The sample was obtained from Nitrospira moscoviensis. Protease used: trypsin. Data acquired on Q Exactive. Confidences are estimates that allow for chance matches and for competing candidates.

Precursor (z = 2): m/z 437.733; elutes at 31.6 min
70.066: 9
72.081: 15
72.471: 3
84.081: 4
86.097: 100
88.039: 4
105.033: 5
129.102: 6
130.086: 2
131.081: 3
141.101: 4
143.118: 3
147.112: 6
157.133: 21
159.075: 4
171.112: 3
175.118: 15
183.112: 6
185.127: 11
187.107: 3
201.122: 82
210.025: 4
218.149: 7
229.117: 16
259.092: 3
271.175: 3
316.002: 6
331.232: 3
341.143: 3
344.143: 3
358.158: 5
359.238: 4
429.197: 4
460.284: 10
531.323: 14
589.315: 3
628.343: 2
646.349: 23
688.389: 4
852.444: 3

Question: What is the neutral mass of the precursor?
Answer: Neutral mass = 2 × (m/z − 1.00728) = 873.451 Da.

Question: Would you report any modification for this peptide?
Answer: None.

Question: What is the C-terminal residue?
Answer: R, arginine.

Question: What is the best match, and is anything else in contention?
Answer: DLDATAIR
Assignment confidence: confident

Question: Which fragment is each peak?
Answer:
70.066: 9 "none"
72.081: 15 "none"
72.471: 3 "none"
84.081: 4 "none"
86.097: 100 "imm. L/I"
88.039: 4 "a1"
105.033: 5 "none"
129.102: 6 "none"
130.086: 2 "none"
131.081: 3 "none"
141.101: 4 "none"
143.118: 3 "none"
147.112: 6 "none"
157.133: 21 "internal-AI-CO"
159.075: 4 "none"
171.112: 3 "none"
175.118: 15 "y1"
183.112: 6 "none"
185.127: 11 "internal-AI"
187.107: 3 "none"
201.122: 82 "a2"
210.025: 4 "none"
218.149: 7 "none"
229.117: 16 "b2"
259.092: 3 "none"
271.175: 3 "y2-NH3"
316.002: 6 "none"
331.232: 3 "none"
341.143: 3 "none"
344.143: 3 "b3"
358.158: 5 "none"
359.238: 4 "y3"
429.197: 4 "none"
460.284: 10 "y4"
531.323: 14 "y5"
589.315: 3 "none"
628.343: 2 "y6-H2O"
646.349: 23 "y6"
688.389: 4 "none"
852.444: 3 "none"

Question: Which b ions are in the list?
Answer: b2 and b3.

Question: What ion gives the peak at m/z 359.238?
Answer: The ion y3 gives the peak at m/z 359.238; it corresponds to the last 3 residues (AIR), charge 1+.

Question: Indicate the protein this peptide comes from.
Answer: Isoleucine--tRNA ligase (ileS, A0A0K2G8W7), residues 115 to 122.

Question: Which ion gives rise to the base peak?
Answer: m/z 86.097 is assigned as imm. L/I, that is, the immonium ion of leucine or isoleucine.